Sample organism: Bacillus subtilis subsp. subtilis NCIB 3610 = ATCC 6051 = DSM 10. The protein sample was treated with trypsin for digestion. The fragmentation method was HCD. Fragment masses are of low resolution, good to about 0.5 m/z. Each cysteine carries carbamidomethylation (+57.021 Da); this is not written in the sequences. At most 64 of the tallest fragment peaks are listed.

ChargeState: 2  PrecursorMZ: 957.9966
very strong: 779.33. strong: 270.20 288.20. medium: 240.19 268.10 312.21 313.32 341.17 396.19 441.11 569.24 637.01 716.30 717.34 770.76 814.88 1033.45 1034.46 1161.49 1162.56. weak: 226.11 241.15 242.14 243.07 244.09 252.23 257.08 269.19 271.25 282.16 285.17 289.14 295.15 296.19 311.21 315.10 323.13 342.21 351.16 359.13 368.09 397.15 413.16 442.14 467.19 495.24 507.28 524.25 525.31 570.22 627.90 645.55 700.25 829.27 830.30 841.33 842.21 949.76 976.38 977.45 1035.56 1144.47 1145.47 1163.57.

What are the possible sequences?
SVTAPGIQQGFIFQEHR
Probability: 0.99
Runners-up: -

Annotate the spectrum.
  270.20 b3-H2O+
  288.20 b3+
  295.15 y2-NH3+
  312.21 y2+
  341.17 b4-H2O+
  359.13 b4+
  441.11 y3+
  442.14 y3+ iso1
  495.24 b6-H2O+
  569.24 y4+
  570.22 y4+ iso1
  716.30 y5+
  779.33 y13++
  814.88 y14++
  829.27 y6+
  976.38 y7+
  1033.45 y8+
  1144.47 y9-NH3+
  1161.49 y9+